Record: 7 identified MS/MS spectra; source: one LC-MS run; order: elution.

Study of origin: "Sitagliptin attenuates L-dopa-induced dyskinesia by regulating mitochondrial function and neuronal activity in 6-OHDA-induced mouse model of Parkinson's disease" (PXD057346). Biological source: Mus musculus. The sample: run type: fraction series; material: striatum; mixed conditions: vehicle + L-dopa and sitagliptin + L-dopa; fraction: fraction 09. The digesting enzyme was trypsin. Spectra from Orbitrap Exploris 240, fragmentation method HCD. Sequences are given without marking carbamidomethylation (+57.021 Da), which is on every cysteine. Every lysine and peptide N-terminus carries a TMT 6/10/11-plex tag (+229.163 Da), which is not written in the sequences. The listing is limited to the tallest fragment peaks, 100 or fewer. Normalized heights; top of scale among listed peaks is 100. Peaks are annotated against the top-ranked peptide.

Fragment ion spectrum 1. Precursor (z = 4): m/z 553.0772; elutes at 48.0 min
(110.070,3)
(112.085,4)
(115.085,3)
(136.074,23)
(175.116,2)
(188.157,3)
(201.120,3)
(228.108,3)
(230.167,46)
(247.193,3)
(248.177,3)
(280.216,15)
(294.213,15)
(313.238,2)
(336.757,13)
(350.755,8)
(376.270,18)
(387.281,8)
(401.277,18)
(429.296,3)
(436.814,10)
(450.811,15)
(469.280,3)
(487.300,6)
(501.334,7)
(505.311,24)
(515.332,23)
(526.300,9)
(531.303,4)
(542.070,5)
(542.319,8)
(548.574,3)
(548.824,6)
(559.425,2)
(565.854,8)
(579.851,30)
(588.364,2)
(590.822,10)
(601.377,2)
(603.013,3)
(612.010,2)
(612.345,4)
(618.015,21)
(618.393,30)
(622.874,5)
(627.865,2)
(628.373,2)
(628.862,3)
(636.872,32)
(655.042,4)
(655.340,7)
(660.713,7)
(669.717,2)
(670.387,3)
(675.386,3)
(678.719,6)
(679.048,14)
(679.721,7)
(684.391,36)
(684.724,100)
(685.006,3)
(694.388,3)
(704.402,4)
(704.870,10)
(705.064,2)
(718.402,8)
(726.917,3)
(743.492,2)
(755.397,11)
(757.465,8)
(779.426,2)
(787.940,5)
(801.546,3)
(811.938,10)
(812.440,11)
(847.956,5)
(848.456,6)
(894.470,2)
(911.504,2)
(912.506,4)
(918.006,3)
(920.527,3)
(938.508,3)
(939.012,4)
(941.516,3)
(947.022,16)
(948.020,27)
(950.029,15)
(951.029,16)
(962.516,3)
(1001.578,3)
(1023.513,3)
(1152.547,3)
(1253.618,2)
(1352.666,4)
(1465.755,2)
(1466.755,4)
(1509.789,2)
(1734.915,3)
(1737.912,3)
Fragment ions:
  112.085 Imm-R-NH3
  136.074 Imm-Y
  230.167 cleaved tag
  294.213 b_1++
  350.755 b_2++
  376.270 y_1
  401.277 b_3++
  450.811 b_4++
  469.280 y_5++
  487.300 y_2-H2O
  505.311 y_2
  515.332 b_5++
  526.300 y_6++
  531.303 b_9+++
  548.574 p-H2O++++
  548.824 p-NH3++++
  559.425 a_1
  579.851 b_6++
  590.822 y_7++
  612.010 b_11+++
  612.345 b_11+++ iso1
  618.393 y_3
  627.865 b_7-H2O++
  636.872 b_7++
  655.340 y_8++
  704.870 y_9++
  718.402 b_8++
  755.397 y_10++
  757.465 y_4-NH3
  787.940 b_9-NH3++
  801.546 b_3
  811.938 y_11++
  812.440 y_11++ iso1
  920.527 y_5-NH3
  1509.789 y_10
Likeliest peptide: KLTVEENYRLEK
Certainty: high
Competing matches: none
Share of listed intensity explained: 47% | Protein match: Melanoma inhibitory activity protein 2 (Mia2, Q91ZV0)

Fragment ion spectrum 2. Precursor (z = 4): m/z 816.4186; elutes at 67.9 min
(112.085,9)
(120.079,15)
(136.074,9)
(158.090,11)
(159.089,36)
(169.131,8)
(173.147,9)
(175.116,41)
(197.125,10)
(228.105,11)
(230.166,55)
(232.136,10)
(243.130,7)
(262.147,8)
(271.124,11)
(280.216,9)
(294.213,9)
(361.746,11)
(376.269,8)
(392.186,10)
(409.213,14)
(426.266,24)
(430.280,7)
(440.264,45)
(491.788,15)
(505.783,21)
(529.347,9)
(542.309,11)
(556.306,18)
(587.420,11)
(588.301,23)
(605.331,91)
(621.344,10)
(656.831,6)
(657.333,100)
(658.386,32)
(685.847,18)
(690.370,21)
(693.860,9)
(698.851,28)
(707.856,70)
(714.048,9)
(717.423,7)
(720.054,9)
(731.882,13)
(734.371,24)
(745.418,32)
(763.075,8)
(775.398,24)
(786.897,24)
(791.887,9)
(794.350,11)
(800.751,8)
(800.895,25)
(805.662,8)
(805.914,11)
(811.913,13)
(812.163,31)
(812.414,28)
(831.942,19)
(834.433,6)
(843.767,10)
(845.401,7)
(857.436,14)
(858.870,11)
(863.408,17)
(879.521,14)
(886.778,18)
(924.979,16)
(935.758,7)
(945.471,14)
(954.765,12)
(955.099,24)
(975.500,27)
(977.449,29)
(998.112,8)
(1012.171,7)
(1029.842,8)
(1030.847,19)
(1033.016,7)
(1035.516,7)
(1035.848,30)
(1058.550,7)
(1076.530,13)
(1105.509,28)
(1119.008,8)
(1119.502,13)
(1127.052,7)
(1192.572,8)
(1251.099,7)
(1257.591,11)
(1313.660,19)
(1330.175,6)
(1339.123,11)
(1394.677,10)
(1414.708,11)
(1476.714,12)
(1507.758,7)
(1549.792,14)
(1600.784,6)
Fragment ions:
  112.085 Imm-R-NH3
  120.079 Imm-F
  136.074 Imm-Y
  158.090 y_1-NH3
  159.089 Imm-W
  169.131 internal PV-CO
  175.116 y_1
  197.125 internal PV
  230.166 cleaved tag
  262.147 y_2
  294.213 b_1++
  392.186 y_3-NH3
  409.213 y_3
  440.264 b_3++
  505.783 b_4++
  556.306 b_5++
  587.420 b_1
  588.301 y_5-NH3
  605.331 y_5
  657.333 b_7++
  698.851 b_8-H2O++
  707.856 b_8++
  720.054 b_12+++
  731.882 y_10++
  734.371 y_6
  775.398 y_11++
  791.887 b_9-H2O++
  800.751 b_14+++
  800.895 b_9++
  811.913 p-H2O++++
  812.163 p-NH3++++
  812.414 p-NH3++++ iso1
  831.942 y_12++
  843.767 b_15+++
  845.401 y_7-H2O
  857.436 b_10++
  863.408 y_7
  879.521 b_3
  886.778 b_16+++
  924.979 y_13++
  975.500 y_14++
  977.449 y_8
  1033.016 y_15++
  1076.530 y_16++
  1105.509 y_9
  1127.052 y_17++
  1192.572 y_18++
  1313.660 b_7
  1414.708 b_8
  1549.792 y_11
  1600.784 b_9
Likeliest peptide: KYEMTSDTWLSKQNEEPVFSR
Certainty: high
Competing matches: none
Share of listed intensity explained: 65% | Protein match: Inactive dipeptidyl peptidase 10 (Dpp10, Q6NXK7)

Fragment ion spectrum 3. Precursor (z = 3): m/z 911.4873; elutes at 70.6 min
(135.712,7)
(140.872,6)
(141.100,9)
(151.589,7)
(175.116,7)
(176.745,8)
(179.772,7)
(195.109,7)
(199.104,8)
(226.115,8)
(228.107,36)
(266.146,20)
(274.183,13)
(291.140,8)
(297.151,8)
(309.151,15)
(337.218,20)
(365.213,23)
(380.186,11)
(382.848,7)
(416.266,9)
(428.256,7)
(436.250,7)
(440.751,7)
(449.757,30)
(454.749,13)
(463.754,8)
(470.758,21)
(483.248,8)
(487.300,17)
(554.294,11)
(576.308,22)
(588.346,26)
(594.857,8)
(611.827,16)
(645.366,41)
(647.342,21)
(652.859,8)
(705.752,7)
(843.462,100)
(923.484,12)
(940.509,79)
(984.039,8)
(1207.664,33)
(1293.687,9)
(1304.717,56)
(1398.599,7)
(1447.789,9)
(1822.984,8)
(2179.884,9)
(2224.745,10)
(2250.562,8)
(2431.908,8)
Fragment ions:
  175.116 y_1
  195.109 internal PP
  199.104 internal TP
  226.115 internal PQ
  266.146 internal APP
  274.183 y_2
  297.151 internal PQA
  365.213 internal PPAV
  416.266 b_2
  470.758 y_8++
  483.248 y_4-NH3
  487.300 b_3
  588.346 b_4
  645.366 b_5
  647.342 y_5
  652.859 y_12++
  843.462 y_7
  923.484 y_8-NH3
  940.509 y_8
  1207.664 y_11
  1293.687 b_12-CH4SO
  1304.717 y_12
Likeliest peptide: SVATGPM[Oxidation]TPQAAAPPAVPPVFPEVR
Certainty: fairly high
Competing matches: none
Share of listed intensity explained: 61% | Protein match: G protein-regulated inducer of neurite outgrowth 1 (Gprin1, Q3UNH4)

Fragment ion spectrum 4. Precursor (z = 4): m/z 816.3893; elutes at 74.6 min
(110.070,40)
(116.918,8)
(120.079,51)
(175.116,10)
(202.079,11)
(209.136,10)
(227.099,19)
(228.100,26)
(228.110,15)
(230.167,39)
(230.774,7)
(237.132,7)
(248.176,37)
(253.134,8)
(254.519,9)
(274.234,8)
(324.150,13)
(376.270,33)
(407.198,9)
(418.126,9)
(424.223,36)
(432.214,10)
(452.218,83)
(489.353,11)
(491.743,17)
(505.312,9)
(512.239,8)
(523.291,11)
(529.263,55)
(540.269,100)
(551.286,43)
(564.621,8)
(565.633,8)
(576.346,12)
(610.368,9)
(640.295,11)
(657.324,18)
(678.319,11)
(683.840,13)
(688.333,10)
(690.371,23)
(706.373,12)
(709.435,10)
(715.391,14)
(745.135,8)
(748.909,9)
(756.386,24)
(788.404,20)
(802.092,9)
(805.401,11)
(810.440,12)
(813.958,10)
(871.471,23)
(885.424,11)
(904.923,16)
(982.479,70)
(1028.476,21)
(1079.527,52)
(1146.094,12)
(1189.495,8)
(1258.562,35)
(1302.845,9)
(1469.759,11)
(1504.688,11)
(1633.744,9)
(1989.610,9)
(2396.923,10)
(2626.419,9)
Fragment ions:
  110.070 Imm-H
  120.079 Imm-F
  175.116 y_1
  230.167 cleaved tag
  324.150 internal EPP
  432.214 y_4
  491.743 y_9++
  512.239 y_5-NH3
  529.263 y_5
  540.269 y_10++
  640.295 y_6-NH3
  657.324 y_6
  678.319 y_12++
  683.840 b_11++
  756.386 y_7
  885.424 y_8
  904.923 b_15++
  982.479 y_9
  1079.527 y_10
Likeliest peptide: SNLHVPGMDSVPDTEVFEPPEVQPGAER
Certainty: fairly high
Competing matches: none
Share of listed intensity explained: 43% | Protein match: MKIAA1400 protein (Pcdh10, Q80TE2)

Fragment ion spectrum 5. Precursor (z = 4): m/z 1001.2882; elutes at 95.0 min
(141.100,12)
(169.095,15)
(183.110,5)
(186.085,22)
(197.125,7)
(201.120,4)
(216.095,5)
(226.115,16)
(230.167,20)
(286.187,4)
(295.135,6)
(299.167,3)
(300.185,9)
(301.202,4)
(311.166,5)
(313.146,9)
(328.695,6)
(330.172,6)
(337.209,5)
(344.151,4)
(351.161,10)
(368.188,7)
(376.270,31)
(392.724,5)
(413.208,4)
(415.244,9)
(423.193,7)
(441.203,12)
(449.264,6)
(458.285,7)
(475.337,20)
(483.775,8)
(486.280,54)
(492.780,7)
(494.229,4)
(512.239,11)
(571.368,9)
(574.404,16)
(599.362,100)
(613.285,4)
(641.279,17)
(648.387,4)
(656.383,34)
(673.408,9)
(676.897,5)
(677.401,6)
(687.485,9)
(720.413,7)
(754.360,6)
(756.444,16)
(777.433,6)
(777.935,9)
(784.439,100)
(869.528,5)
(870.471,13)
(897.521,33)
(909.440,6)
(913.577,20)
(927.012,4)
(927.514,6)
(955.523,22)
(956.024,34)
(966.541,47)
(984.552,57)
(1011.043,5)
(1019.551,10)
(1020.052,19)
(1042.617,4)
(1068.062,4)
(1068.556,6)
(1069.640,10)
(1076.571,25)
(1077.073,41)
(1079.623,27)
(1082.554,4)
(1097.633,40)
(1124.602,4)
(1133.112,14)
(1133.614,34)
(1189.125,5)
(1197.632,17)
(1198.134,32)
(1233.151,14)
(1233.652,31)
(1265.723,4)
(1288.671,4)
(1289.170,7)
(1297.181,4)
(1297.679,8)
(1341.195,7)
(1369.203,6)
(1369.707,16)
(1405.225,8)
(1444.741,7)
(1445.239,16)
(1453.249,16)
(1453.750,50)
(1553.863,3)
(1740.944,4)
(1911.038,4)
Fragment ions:
  141.100 internal PA-CO
  169.095 internal PA
  183.110 internal IS-H2O
  186.085 internal NA
  201.120 internal IS
  216.095 internal SQ
  226.115 internal PAG
  230.167 cleaved tag
  299.167 internal NAI
  301.202 b_1
  313.146 internal PAGS
  344.151 internal AGSQ
  376.270 y_1
  413.208 internal INQG
  415.244 b_2
  441.203 internal PAGSQ
  458.285 a_3
  475.337 y_2
  486.280 b_3
  512.239 internal REPE
  571.368 a_4
  574.404 y_3
  599.362 b_4
  648.387 y_9++
  656.383 b_5
  676.897 y_10++
  677.401 y_10++ iso1
  687.485 y_4
  720.413 y_11++
  756.444 a_6
  777.433 y_12++
  777.935 y_12++ iso1
  784.439 b_6
  869.528 a_7
  870.471 y_13++
  897.521 b_7
  913.577 y_6
  927.012 y_14++
  927.514 y_14++ iso1
  955.523 y_15++
  956.024 y_15++ iso1
  966.541 b_8-H2O
  984.552 b_8
  1011.043 y_16-NH3++
  1019.551 y_16++
  1020.052 y_16++ iso1
  1042.617 y_7
  1068.062 y_17-NH3++
  1068.556 y_17-NH3++ iso1
  1069.640 a_9
  1076.571 y_17++
  1077.073 y_17++ iso1
  1079.623 b_9-H2O
  1097.633 b_9
  1124.602 y_18-NH3++
  1133.112 y_18++
  1133.614 y_18++ iso1
  1189.125 y_19-NH3++
  1197.632 y_19++
  1198.134 y_19++ iso1
  1233.151 y_20++
  1233.652 y_20++ iso1
  1265.723 b_11
  1288.671 y_21-NH3++
  1289.170 y_21-NH3++ iso1
  1297.181 y_21++
  1297.679 y_21++ iso1
  1369.203 y_23++
  1369.707 y_23++ iso1
  1444.741 y_25-NH3++
  1445.239 y_25-NH3++ iso1
  1453.249 y_25++
  1453.750 y_25++ iso1
  1553.863 y_12
Likeliest peptide: ANAIGQISLPAGSQAEINQGLWNSGPREPEIVVK
Certainty: high
Competing matches: none
Share of listed intensity explained: 88% | Protein match: G protein-regulated inducer of neurite outgrowth 3 (Gprin3, Q8BWS5)

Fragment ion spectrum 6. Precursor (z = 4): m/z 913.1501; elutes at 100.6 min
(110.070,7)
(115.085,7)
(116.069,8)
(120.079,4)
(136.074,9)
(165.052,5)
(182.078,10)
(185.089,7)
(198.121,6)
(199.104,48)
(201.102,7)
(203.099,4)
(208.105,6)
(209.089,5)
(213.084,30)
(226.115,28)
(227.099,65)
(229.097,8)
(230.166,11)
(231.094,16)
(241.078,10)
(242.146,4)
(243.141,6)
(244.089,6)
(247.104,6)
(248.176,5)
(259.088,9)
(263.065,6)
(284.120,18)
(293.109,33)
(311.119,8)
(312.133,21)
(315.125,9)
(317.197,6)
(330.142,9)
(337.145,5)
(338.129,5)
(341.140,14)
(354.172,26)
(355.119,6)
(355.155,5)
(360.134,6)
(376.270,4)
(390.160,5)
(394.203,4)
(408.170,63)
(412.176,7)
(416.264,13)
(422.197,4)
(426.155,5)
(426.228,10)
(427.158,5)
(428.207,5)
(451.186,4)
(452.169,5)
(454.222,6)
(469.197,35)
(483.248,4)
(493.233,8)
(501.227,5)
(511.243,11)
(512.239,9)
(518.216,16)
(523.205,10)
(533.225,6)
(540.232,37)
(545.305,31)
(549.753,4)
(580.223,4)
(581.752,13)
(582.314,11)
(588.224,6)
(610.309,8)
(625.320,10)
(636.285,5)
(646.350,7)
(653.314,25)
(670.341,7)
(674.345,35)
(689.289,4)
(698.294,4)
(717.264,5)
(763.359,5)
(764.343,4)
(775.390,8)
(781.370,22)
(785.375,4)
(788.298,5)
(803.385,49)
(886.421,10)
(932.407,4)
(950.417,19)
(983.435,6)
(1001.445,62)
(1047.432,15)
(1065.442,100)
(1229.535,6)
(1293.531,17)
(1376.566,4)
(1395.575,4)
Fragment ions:
  136.074 Imm-Y
  182.078 y_1
  230.166 cleaved tag
  242.146 internal AGL
  244.089 internal DAG
  284.120 internal APD
  293.109 y_2-H2O
  311.119 y_2
  312.133 internal PMT-H2O
  315.125 internal QDA
  317.197 b_1
  330.142 internal PMT
  337.145 internal QPE-H2O
  341.140 internal PDAG
  354.172 internal PQQ
  355.155 internal QPE
  360.134 internal TEE
  390.160 y_3-H2O
  408.170 y_3
  416.264 b_2
  428.207 internal QDAI
  454.222 internal PDAGL
  469.197 internal PQQD
  511.243 internal PDAGLG
  518.216 y_4-H2O
  540.232 internal PQQDA
  545.305 b_3
  588.224 internal PMTEE
  646.350 a_4
  653.314 internal PQQDAI
  674.345 b_4
  717.264 internal PMTEEE
  775.390 a_5
  785.375 b_5-H2O
  803.385 b_5
  886.421 b_6-CH4SO
  932.407 b_6-H2O
  950.417 b_6
  1001.445 b_7-CH4SO
  1047.432 b_7-H2O
  1065.442 b_7
  1229.535 b_9-CH4SO
  1293.531 b_9
  1376.566 b_10-H2O
Likeliest peptide: SVEEEM[Oxidation]DPMTEEEAPDAGLGVPQQDAIQPEY
Certainty: fairly high
Competing matches: none
Share of listed intensity explained: 61% | Protein match: Calcium/calmodulin-dependent protein kinase type IV (Camk4, P08414)

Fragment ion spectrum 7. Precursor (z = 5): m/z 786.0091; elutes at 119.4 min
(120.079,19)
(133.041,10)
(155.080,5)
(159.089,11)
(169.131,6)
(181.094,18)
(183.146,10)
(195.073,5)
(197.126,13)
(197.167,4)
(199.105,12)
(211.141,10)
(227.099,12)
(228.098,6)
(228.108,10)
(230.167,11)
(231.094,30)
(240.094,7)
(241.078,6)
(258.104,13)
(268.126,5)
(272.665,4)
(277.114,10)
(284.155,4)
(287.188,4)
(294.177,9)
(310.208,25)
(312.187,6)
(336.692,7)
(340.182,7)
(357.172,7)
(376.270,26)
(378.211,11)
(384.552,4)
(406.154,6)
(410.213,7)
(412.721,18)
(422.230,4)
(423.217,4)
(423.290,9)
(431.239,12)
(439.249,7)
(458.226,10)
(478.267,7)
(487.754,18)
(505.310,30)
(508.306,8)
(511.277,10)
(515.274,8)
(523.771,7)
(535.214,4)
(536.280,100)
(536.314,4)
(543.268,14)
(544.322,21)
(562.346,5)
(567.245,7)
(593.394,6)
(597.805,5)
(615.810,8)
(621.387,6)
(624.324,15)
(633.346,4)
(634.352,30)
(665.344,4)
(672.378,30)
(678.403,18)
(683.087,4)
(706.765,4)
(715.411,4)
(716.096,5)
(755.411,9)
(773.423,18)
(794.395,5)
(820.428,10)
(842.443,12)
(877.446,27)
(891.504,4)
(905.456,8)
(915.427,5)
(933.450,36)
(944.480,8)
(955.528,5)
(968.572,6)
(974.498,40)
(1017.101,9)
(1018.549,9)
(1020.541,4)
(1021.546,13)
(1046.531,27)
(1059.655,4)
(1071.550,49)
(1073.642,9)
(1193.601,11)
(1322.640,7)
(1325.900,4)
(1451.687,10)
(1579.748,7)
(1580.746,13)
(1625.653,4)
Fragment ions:
  120.079 Imm-F
  133.041 Imm-C(cam)
  155.080 internal PG
  159.089 Imm-W
  169.131 internal PV-CO
  181.094 internal PT-H2O
  183.146 internal LP-CO
  197.126 internal PV
  199.105 internal PT
  211.141 internal LP
  230.167 cleaved tag
  240.094 internal EQ-H2O
  258.104 internal EQ
  277.114 internal FE
  287.188 b_1
  294.177 internal PTL-H2O
  310.208 internal LPV
  312.187 internal PTL
  376.270 y_1
  406.154 internal FEE
  423.290 internal LPVL
  431.239 b_3
  487.754 y_6++
  505.310 y_2
  508.306 internal PTLPV
  536.280 y_7++
  543.268 internal PTSSGL
  544.322 b_4
  567.245 internal PPGWE
  621.387 internal PTLPVL
  634.352 y_3
  672.378 b_5
  755.411 b_6-H2O
  773.423 b_6
  820.428 y_4
  877.446 y_5
  905.456 a_7
  933.450 b_7
  974.498 y_6
  1018.549 y_17++
  1046.531 b_8
  1071.550 y_7
  1193.601 b_9
  1322.640 b_10
  1451.687 b_11
  1579.748 b_12
  1580.746 b_12 iso1
Likeliest peptide: GGSLQTCIFEEQPTLPVLLPTSSGLPPGWEEK
Certainty: high
Competing matches: none
Share of listed intensity explained: 67% | Protein match: E3 ubiquitin-protein ligase NEDD4 (Nedd4, P46935)